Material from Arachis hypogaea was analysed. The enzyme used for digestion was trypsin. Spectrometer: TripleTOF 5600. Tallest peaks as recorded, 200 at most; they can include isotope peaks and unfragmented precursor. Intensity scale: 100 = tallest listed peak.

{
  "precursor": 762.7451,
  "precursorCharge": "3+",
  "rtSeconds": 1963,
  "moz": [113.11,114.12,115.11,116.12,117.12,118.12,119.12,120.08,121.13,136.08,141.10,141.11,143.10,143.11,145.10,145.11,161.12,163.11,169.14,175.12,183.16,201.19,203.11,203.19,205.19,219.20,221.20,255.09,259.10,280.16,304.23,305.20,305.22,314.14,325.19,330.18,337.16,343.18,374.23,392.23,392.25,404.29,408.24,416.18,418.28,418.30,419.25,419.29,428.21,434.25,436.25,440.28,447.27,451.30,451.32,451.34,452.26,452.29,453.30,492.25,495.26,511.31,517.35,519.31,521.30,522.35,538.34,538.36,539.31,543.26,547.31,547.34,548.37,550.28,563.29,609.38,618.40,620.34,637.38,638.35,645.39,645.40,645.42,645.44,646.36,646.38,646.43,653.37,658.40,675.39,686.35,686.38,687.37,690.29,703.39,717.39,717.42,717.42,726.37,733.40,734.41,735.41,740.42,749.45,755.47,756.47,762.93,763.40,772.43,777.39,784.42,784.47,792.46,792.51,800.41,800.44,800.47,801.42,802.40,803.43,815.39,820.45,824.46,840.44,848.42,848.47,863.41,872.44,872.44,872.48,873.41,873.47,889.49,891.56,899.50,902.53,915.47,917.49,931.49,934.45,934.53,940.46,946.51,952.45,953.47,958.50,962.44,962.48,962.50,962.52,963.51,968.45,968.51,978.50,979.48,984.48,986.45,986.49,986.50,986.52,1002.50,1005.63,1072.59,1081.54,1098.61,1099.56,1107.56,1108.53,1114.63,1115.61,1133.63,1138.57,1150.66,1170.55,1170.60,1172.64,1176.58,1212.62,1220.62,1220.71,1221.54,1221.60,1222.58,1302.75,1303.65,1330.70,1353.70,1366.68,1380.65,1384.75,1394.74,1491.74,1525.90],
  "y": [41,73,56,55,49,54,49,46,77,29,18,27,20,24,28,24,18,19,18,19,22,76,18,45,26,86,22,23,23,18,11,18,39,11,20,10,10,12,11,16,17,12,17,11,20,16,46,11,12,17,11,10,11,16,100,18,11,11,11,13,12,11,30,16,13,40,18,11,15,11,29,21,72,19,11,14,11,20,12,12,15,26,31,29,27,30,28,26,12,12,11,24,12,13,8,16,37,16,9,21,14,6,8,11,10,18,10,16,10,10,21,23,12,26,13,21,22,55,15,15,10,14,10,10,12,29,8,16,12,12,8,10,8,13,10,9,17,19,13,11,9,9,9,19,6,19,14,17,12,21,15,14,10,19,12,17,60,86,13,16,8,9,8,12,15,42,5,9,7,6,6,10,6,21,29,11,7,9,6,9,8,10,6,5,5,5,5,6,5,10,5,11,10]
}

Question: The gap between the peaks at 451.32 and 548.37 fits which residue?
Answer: With a residue mass of 97.05, proline (P) matches the gap of 97.05.

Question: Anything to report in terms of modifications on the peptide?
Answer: Yes: an iTRAQ 8-plex tag on the N-terminus and an iTRAQ 8-plex tag on K15.

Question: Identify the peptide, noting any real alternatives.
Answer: {"(+304.21)-SFFDANLALTEQPPK(+304.21)": 0.99}

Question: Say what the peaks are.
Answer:
y1 451.32
b6 986.49
tag reporter 114.12
y2 548.37
tag reporter 115.11
b4 801.42
tag reporter 116.12
tag reporter 118.12
tag reporter 117.12
tag reporter 119.12
b7 1099.56
tag reporter 113.11
y3 645.42
b8 1170.60
b3 686.38
a6 958.50
y4-NH3 756.47
b1 392.25
b5 872.44
b2 539.31
b2-H2O 521.30
b7-H2O 1081.54
b10 1384.75
y4-H2O 755.47
y5 902.53

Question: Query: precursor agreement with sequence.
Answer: The m/z should be 762.7578 in theory, so the error is -16.7 ppm.

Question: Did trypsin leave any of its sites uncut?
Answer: None were missed.